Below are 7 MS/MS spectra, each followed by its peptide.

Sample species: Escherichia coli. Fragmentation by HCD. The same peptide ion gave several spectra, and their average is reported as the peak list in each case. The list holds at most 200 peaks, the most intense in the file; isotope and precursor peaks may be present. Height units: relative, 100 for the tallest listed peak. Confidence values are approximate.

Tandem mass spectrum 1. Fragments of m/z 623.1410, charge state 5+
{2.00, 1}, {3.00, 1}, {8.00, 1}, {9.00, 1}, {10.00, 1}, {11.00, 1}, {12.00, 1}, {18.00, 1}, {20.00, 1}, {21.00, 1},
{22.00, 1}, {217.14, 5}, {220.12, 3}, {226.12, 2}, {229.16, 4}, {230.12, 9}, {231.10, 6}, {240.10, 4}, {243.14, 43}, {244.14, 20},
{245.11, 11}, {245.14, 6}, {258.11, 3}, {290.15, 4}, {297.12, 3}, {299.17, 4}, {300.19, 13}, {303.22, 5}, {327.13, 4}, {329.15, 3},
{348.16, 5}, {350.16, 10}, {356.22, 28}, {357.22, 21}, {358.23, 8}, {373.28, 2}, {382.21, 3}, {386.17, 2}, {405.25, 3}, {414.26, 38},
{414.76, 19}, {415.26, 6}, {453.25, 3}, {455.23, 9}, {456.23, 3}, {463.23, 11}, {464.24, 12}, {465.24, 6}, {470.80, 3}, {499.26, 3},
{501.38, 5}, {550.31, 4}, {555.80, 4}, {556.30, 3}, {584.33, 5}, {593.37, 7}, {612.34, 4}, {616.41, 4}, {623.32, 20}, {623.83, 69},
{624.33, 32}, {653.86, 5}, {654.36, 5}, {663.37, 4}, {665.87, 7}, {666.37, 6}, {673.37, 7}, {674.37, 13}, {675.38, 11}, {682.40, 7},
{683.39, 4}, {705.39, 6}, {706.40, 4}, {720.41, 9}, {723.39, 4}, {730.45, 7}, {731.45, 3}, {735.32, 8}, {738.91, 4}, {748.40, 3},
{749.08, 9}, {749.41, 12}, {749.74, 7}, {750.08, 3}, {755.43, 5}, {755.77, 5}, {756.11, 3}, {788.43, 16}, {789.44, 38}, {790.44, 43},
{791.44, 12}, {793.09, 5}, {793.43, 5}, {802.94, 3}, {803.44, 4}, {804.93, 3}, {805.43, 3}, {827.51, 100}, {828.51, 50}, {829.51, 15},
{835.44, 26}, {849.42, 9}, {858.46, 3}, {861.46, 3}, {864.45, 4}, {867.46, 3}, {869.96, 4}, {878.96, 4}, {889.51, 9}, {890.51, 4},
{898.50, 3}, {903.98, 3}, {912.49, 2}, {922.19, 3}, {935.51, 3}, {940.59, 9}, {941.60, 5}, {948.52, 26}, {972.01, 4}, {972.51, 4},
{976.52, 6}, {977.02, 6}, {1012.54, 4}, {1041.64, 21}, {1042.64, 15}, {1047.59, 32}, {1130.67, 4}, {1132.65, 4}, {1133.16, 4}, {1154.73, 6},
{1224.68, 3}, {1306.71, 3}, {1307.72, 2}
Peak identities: 373.28 (y3); 501.38 (y4); 616.41 (y5); 730.45 (y6); 827.51 (y7); 414.26 (y7(2+)); 940.59 (y8); 470.80 (y8(2+)); 1041.64 (y9); 1154.73 (y10); 1132.65 (y20(2+)); 755.43 (y20(3+)); 350.16 (b3); 735.32 (b7); 300.19 (y5-NH3(2+)); 405.25 (y7-H2O(2+)); 290.15 (int AFA); 299.17 (int QGI); 327.13 (int PND); 329.15 (int AEQ); 348.16 (int FAE); 386.17 (int AEQG); 415.26 (int SLIT); 455.23 (int PNDK); 414.76 (y7(2+) isotope); 456.23 (int PNDK isotope); 731.45 (y6 isotope); 755.77 (y20(3+) isotope); 756.11 (y20(3+) 2nd isotope); 828.51 (y7 isotope); 829.51 (y7 2nd isotope); 941.60 (y8 isotope); 1042.64 (y9 isotope); 1133.16 (y20(2+) isotope)
Leading candidate: MAFAEQGITELSKHVDSLITIPNDKLLK (high, 90%)
Calculated mass: 3110.6686 Da
Cleavages seen: 11 of 27

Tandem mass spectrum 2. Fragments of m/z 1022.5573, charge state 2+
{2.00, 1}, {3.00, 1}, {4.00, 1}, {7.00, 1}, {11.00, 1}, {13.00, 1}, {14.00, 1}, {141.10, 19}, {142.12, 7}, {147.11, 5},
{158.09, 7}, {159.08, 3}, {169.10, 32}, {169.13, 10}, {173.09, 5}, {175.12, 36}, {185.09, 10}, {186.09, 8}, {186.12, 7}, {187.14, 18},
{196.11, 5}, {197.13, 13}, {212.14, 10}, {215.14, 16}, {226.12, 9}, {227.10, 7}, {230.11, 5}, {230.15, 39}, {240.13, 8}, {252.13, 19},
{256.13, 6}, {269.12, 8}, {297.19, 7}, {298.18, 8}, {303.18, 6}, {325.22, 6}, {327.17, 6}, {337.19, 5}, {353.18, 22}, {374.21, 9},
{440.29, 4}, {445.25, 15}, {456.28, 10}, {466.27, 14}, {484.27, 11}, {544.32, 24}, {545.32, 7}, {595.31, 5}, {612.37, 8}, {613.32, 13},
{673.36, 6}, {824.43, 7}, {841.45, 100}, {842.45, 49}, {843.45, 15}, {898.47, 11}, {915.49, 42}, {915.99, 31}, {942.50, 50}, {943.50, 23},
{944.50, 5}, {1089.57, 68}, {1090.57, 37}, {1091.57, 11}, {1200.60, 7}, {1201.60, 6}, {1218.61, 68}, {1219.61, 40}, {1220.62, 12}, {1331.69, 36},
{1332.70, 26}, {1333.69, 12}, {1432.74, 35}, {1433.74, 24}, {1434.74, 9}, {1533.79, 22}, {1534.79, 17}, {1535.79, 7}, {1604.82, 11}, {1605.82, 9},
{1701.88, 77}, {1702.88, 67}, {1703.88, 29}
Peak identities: 175.12 (y1); 303.18 (y2); 374.21 (y3); 445.25 (y4); 544.32 (y5); 673.36 (y6); 841.45 (y8); 942.50 (y9); 1089.57 (y10); 1218.61 (y11); 1331.69 (y12); 1432.74 (y13); 1533.79 (y14); 1604.82 (y15); 1701.88 (y16); 915.49 (y17(2+)); 215.14 (b2); 440.29 (b4); 612.37 (b6); 158.09 (y1-NH3); 824.43 (y8-NH3); 1200.60 (y11-H2O); 197.13 (b2-H2O); 325.22 (b3-H2O); 187.14 (a2); 141.10 (int PA-CO); 169.10 (int PA); 173.09 (int AT); 212.14 (int TK-H2O); 230.15 (int TK); 297.19 (int KPA); 484.27 (int PATTL); 613.32 (int PATTLE); 545.32 (y5 isotope); 842.45 (y8 isotope); 843.45 (y8 2nd isotope); 915.99 (y17(2+) isotope); 943.50 (y9 isotope); 944.50 (y9 2nd isotope); 1090.57 (y10 isotope); 1091.57 (y10 2nd isotope); 1201.60 (y11-H2O isotope); 1219.61 (y11 isotope); 1220.62 (y11 2nd isotope); 1332.70 (y12 isotope); 1333.69 (y12 2nd isotope); 1433.74 (y13 isotope); 1434.74 (y13 2nd isotope); 1534.79 (y14 isotope); 1535.79 (y14 2nd isotope); 1605.82 (y15 isotope); 1702.88 (y16 isotope); 1703.88 (y16 2nd isotope)
Leading candidate: LTKPATTLEFTPAEVAAQR (very high, 99%)
Calculated mass: 2043.1001 Da
Cleavages seen: 16 of 18

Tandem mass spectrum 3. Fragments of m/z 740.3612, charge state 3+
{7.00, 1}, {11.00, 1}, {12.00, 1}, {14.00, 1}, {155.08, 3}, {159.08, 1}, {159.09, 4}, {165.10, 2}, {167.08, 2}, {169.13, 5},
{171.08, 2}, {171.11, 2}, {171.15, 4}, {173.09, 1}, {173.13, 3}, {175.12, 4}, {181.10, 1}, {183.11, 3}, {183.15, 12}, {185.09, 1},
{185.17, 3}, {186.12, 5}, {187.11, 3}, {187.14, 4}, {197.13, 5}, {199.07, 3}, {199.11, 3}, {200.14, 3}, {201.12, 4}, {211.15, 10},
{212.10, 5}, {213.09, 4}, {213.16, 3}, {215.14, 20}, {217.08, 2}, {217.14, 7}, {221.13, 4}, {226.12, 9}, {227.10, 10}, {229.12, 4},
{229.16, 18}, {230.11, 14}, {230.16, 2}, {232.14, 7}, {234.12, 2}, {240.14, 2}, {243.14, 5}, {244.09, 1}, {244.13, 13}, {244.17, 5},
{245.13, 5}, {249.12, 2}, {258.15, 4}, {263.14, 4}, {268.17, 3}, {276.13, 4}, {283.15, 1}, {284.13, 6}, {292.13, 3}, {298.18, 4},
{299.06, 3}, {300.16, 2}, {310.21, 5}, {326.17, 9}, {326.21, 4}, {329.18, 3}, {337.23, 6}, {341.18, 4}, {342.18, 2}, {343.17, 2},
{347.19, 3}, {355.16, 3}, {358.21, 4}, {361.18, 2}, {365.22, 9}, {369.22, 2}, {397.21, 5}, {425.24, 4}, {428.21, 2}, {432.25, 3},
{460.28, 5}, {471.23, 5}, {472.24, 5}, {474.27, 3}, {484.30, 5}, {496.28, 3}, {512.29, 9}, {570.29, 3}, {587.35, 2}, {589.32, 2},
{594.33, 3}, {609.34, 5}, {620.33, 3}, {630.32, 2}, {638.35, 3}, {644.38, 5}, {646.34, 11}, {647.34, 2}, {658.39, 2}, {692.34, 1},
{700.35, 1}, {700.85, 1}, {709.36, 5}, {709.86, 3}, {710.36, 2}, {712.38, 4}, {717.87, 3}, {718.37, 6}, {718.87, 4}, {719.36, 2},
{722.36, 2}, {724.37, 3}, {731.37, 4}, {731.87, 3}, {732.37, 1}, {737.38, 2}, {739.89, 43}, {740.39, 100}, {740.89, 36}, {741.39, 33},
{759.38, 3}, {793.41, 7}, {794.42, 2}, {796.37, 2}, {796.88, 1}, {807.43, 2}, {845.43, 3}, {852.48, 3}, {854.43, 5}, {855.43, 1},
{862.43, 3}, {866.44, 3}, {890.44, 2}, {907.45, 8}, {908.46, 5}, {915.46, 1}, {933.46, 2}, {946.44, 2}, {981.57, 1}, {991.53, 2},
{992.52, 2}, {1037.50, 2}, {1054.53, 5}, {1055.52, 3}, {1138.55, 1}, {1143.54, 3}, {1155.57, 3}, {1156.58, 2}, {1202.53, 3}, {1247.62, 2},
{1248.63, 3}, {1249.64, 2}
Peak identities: 347.19 (y3); 460.28 (y4); 589.32 (y5); 646.34 (y6); 793.41 (y7); 397.21 (y7(2+)); 907.45 (y8); 1054.53 (y9); 1155.57 (y10); 946.44 (y16(2+)); 215.14 (b2); 862.43 (b7); 258.15 (y2-H2O); 329.18 (y3-H2O); 1037.50 (y9-NH3); 1138.55 (y10-NH3); 197.13 (b2-H2O); 310.21 (b3-H2O); 915.46 (b8-H2O); 187.14 (a2); 300.16 (int GEL); 647.34 (y6 isotope); 794.42 (y7 isotope); 908.46 (y8 isotope); 1055.52 (y9 isotope); 1156.58 (y10 isotope)
Leading candidate: LTIYQQDAMTFNFGELAEK (very high, 99%)
Calculated mass: 2218.0616 Da
Cleavages seen: 11 of 18

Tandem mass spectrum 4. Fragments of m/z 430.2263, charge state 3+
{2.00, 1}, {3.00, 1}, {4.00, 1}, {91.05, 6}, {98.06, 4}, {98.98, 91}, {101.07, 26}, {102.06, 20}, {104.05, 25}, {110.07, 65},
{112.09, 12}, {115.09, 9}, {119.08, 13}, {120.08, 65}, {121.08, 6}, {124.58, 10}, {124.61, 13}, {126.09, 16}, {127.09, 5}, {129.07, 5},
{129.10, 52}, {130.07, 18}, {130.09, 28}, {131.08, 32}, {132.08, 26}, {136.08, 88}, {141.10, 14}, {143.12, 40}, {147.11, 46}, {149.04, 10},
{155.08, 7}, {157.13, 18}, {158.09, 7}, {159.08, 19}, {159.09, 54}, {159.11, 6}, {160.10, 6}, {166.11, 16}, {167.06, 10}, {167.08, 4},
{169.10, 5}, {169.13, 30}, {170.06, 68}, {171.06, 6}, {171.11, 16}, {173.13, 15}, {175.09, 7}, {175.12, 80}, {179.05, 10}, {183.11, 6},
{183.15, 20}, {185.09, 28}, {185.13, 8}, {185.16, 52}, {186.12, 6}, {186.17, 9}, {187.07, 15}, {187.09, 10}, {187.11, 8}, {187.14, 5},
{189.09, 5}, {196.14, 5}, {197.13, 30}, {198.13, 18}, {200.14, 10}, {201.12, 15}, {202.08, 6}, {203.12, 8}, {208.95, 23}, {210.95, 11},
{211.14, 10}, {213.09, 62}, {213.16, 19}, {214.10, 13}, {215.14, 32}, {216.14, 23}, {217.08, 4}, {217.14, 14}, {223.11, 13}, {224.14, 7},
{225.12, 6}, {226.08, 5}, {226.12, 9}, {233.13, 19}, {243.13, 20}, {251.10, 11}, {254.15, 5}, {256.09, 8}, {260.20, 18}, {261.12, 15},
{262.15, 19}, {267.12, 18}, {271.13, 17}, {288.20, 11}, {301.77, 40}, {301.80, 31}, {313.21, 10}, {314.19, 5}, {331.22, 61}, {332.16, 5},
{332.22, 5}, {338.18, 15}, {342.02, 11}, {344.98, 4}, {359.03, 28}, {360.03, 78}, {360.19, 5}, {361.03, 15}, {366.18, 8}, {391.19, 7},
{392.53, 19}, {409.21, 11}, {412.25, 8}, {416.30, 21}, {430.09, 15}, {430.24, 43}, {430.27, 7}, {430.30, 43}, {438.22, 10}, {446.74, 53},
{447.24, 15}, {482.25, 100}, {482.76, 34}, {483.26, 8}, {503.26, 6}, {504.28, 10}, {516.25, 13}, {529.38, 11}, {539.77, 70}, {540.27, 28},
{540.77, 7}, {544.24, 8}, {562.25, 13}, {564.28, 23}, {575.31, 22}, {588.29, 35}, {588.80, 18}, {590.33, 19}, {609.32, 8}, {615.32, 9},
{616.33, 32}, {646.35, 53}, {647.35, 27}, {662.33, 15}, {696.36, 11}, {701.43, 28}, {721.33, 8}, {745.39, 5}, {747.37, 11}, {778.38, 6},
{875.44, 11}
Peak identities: 175.12 (y1); 331.22 (y2); 166.11 (y2(2+)); 446.74 (y7(2+)); 482.25 (y8(2+)); 539.77 (y9(2+)); 588.29 (y10(2+)); 392.53 (y10(3+)); 211.14 (b2); 158.09 (y1-NH3); 313.21 (y2-H2O); 314.19 (y2-NH3); 516.25 (y4-NH3); 615.32 (y5-NH3); 778.38 (y6-NH3); 875.44 (y7-NH3); 438.22 (y7-NH3(2+)); 183.15 (a2); 332.16 (int APY); 360.19 (int PYV); 544.24 (int PDAPY); 562.25 (int PYVSD); 112.09 (R-NH3 immonium); 136.08 (Y immonium); 332.22 (y2 isotope); 447.24 (y7(2+) isotope); 482.76 (y8(2+) isotope); 483.26 (y8(2+) 2nd isotope); 540.27 (y9(2+) isotope); 540.77 (y9(2+) 2nd isotope); 588.80 (y10(2+) isotope)
Leading candidate: LPDAPYVSDRR (very high, 99%)
Calculated mass: 1287.6571 Da
Cleavages seen: 6 of 10

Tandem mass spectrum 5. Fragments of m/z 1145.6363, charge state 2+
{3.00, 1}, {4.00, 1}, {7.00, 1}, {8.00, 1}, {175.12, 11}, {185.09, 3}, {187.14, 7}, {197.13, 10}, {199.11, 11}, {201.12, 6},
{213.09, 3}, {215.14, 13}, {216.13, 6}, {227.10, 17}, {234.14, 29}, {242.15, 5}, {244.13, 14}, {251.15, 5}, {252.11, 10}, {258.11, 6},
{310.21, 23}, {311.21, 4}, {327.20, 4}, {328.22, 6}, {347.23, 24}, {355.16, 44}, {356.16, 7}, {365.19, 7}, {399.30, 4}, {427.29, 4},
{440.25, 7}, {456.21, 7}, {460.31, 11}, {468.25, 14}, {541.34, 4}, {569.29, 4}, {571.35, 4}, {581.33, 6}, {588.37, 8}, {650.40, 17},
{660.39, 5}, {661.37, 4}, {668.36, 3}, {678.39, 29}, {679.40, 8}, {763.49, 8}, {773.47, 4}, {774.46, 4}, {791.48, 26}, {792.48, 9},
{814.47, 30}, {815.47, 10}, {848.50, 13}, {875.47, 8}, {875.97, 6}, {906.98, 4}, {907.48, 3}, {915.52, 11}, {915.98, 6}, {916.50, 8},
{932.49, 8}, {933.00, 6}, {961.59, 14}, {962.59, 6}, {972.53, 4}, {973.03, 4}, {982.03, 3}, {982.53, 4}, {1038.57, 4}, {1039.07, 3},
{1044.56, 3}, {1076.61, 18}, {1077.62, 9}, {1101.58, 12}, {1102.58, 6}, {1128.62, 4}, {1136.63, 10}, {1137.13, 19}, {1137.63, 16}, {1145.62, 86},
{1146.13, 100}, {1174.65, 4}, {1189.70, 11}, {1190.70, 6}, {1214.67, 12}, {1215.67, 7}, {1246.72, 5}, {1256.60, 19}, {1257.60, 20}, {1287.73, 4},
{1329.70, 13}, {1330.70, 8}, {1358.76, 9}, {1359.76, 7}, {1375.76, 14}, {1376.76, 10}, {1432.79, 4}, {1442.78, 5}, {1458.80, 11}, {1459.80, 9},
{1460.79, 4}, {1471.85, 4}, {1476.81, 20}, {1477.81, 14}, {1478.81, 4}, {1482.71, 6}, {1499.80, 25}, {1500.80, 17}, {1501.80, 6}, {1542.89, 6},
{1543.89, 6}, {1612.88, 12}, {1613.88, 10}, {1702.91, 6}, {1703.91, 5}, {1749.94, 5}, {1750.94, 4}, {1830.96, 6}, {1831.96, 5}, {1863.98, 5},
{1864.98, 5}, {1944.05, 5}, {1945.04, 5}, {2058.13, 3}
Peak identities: 234.14 (y2); 347.23 (y3); 460.31 (y4); 588.37 (y5); 814.47 (y7); 915.52 (y8); 1044.56 (y9); 1101.58 (y10); 1214.67 (y11); 1329.70 (y12); 1442.78 (y13); 1499.80 (y14); 1612.88 (y15); 1749.94 (y16); 875.47 (y16(2+)); 1863.98 (y17); 932.49 (y17(2+)); 982.03 (y18(2+)); 1038.57 (y19(2+)); 215.14 (b2); 328.22 (b3); 427.29 (b4); 541.34 (b5); 678.39 (b6); 791.48 (b7); 848.50 (b8); 961.59 (b9); 1076.61 (b10); 1189.70 (b11); 1246.72 (b12); 1375.76 (b13); 1476.81 (b14); 1702.91 (b16); 1830.96 (b17); 915.98 (b17(2+)); 1944.05 (b18); 972.53 (b18(2+)); 216.13 (y2-H2O); 571.35 (y5-NH3); 2058.13 (y19-H2O); 197.13 (b2-H2O); 310.21 (b3-H2O); 660.39 (b6-H2O); 773.47 (b7-H2O); 1458.80 (b14-H2O); 906.98 (b17-H2O(2+)); 187.14 (a2); 399.30 (a4); 650.40 (a6); 763.49 (a7); 1136.63 (p-H2O(2+)); 1137.13 (p-NH3(2+)); 1145.62 (p(2+)); 199.11 (int TP); 201.12 (int LS); 227.10 (int PE); 242.15 (int QI); 251.15 (int HL); 252.11 (int NH); 258.11 (int EQ); 327.20 (int LVN); 355.16 (int PEQ); 365.19 (int NHL); 456.21 (int TPEQ); 468.25 (int PEQI); 581.33 (int PEQIL); 668.36 (int PEQILS); 311.21 (b3-H2O isotope); 356.16 (int PEQ isotope); 679.40 (b6 isotope); 774.46 (b7-H2O isotope); 792.48 (b7 isotope); 815.47 (y7 isotope); 875.97 (y16(2+) isotope); 907.48 (b17-H2O(2+) isotope); 933.00 (y17(2+) isotope); 962.59 (b9 isotope); 973.03 (b18(2+) isotope); 982.53 (y18(2+) isotope); 1039.07 (y19(2+) isotope); 1077.62 (b10 isotope); 1102.58 (y10 isotope); 1137.63 (p-NH3(2+) isotope); 1146.13 (p(2+) isotope); 1190.70 (b11 isotope); 1215.67 (y11 isotope); 1330.70 (y12 isotope); 1376.76 (b13 isotope); 1459.80 (b14-H2O isotope); 1460.79 (b14-H2O 2nd isotope); 1477.81 (b14 isotope); 1478.81 (b14 2nd isotope); 1500.80 (y14 isotope); 1501.80 (y14 2nd isotope); 1613.88 (y15 isotope); 1703.91 (b16 isotope); 1750.94 (y16 isotope); 1831.96 (b17 isotope); 1864.98 (y17 isotope); 1945.04 (b18 isotope)
Leading candidate: LTLVNHLGIDLGETPEQILSK (very high, 99%)
Calculated mass: 2289.2580 Da
Cleavages seen: 17 of 20

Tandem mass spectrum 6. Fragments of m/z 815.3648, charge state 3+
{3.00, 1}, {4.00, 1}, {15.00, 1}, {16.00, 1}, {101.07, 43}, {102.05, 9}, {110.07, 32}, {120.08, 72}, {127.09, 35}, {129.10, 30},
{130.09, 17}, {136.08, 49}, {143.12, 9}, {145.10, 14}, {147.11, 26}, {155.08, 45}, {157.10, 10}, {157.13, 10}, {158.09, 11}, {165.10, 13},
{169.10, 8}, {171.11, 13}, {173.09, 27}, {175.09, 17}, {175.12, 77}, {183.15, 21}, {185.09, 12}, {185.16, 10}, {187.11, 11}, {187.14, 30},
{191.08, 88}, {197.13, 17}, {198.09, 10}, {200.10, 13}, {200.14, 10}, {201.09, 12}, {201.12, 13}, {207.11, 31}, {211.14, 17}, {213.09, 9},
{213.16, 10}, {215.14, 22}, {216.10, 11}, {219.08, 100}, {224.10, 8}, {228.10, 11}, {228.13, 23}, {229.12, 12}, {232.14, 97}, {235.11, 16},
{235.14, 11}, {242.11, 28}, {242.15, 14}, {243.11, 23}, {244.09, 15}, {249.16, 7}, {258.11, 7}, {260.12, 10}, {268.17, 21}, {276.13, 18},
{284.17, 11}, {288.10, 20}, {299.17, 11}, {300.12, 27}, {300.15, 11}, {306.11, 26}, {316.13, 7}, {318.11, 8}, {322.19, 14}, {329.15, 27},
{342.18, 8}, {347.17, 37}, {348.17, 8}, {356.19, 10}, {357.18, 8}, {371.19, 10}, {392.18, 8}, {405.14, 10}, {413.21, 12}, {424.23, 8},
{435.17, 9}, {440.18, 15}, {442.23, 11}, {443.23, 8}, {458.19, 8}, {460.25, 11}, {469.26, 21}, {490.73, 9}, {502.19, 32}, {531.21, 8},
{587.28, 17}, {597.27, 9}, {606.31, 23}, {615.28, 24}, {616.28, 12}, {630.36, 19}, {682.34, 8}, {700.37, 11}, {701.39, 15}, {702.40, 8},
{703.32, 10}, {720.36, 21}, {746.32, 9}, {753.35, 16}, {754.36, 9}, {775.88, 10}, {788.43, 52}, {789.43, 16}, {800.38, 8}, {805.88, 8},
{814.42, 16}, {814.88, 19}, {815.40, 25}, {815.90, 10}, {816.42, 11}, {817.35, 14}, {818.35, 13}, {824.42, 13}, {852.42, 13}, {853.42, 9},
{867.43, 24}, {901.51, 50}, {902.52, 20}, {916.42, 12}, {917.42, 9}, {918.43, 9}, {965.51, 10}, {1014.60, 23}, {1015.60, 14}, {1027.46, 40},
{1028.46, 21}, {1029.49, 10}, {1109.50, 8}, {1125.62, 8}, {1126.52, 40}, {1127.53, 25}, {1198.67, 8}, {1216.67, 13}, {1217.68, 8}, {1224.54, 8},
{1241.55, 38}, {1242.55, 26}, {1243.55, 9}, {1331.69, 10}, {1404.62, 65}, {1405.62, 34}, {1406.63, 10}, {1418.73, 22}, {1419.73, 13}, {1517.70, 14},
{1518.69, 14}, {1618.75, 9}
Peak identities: 175.12 (y1); 322.19 (y2); 469.26 (y3); 606.31 (y4); 720.36 (y5); 867.43 (y6); 1027.46 (y7); 1126.52 (y8); 1241.55 (y9); 1404.62 (y10); 1517.70 (y11); 1618.75 (y12); 219.08 (b2); 306.11 (b3); 158.09 (y1-NH3); 1109.50 (y8-NH3); 1224.54 (y9-NH3); 155.08 (b2-CH4SO); 242.11 (b3-CH4SO); 288.10 (b3-H2O); 435.17 (b4-H2O); 191.08 (a2); 260.12 (int SAT); 392.18 (int IYD); 101.07 (Q immonium); 110.07 (H immonium); 120.08 (F immonium); 136.08 (Y immonium); 1028.46 (y7 isotope); 1127.53 (y8 isotope); 1242.55 (y9 isotope); 1243.55 (y9 2nd isotope); 1405.62 (y10 isotope); 1406.63 (y10 2nd isotope); 1518.69 (y11 isotope)
Leading candidate: M[+15.9949]ASFQSSATIYDVC[+57.0215]FNHFFR (very high, 99%)
Calculated mass: 2443.0725 Da
Cleavages seen: 14 of 19

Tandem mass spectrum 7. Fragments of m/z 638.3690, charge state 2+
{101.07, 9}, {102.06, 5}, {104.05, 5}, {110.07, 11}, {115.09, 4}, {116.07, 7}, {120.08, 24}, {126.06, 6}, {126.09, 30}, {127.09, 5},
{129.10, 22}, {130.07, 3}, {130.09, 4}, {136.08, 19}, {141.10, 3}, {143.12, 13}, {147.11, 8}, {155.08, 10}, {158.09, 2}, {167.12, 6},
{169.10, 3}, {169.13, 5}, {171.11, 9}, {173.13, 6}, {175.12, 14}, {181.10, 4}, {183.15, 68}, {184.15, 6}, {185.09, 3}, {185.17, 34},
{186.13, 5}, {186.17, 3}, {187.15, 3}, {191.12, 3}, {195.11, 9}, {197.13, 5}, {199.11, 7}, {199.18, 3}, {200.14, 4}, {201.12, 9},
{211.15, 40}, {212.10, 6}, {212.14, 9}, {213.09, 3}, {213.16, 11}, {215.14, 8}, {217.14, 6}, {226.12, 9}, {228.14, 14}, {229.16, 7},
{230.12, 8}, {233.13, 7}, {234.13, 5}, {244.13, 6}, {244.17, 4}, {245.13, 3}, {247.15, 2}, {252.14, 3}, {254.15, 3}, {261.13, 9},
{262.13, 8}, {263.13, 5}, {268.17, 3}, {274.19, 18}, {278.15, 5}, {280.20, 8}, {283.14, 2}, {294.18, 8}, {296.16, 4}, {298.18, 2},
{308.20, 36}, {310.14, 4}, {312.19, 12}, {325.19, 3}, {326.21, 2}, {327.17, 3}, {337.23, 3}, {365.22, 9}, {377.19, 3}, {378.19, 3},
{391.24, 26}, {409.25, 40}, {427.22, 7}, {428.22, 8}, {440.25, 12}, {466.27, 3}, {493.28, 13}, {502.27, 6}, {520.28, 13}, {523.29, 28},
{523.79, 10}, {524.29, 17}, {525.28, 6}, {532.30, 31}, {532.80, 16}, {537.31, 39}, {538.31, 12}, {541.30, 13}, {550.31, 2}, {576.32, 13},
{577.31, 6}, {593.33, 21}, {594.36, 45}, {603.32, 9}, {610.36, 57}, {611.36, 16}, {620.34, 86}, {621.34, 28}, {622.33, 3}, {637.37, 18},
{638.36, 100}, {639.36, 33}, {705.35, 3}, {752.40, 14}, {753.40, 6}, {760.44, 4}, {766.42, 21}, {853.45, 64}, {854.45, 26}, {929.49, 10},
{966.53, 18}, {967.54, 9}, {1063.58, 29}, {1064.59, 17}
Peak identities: 175.12 (y1); 274.19 (y2); 524.29 (y4); 752.40 (y6); 853.45 (y7); 966.53 (y8); 1063.58 (y9); 532.30 (y9(2+)); 213.16 (b2); 158.09 (y1-NH3); 620.34 (y5-NH3); 523.29 (y9-H2O(2+)); 185.17 (a2); 294.18 (int PLT-H2O); 312.19 (int PLT); 427.22 (int PLTD); 136.08 (Y immonium); 186.17 (a2 isotope); 523.79 (y9-H2O(2+) isotope); 532.80 (y9(2+) isotope); 621.34 (y5-NH3 isotope); 753.40 (y6 isotope); 854.45 (y7 isotope); 967.54 (y8 isotope); 1064.59 (y9 isotope)
Leading candidate: LVPLTDISYVR (very high, 99%)
Calculated mass: 1274.7234 Da
Cleavages seen: 7 of 10